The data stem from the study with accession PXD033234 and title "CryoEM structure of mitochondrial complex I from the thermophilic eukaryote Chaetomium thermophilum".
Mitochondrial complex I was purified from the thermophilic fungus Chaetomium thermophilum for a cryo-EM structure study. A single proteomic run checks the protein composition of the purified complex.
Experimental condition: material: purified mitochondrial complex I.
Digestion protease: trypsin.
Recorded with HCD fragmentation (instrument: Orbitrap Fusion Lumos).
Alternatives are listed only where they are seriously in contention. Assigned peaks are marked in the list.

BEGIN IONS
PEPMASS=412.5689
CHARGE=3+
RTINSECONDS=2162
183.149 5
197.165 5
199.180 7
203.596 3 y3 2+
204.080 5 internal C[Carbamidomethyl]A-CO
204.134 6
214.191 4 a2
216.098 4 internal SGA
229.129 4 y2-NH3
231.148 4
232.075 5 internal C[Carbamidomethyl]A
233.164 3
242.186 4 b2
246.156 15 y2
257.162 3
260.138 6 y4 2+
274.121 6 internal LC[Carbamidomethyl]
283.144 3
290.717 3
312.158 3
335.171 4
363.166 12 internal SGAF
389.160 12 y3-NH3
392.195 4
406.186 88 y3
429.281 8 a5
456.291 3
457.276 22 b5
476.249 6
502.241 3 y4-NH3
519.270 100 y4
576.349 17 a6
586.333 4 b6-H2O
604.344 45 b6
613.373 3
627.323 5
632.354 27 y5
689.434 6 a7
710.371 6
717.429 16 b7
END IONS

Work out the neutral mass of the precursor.
Multiplying (m/z − 1.00728) by 3 gives a neutral mass of 1234.685 Da.

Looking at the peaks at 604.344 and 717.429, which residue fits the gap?
It works out to 113.085, which fits leucine or isoleucine (L/I) (residue mass 113.084).

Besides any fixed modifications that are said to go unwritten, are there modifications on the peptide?
Yep: carbamidomethylation on C9.

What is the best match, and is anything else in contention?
{"KLSGAFLLC[Carbamidomethyl]AR": 0.99}

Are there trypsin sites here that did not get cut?
Missed cleavage count: 1; located after K1.

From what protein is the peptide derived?
ABC1 atypical kinase-like domain-containing protein (CTHT_0067700, G0SGV4, Chaetomium thermophilum), residues 794 to 804.

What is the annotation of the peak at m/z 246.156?
m/z 246.156, ion y2, the last 2 residues (AR), charge 1+.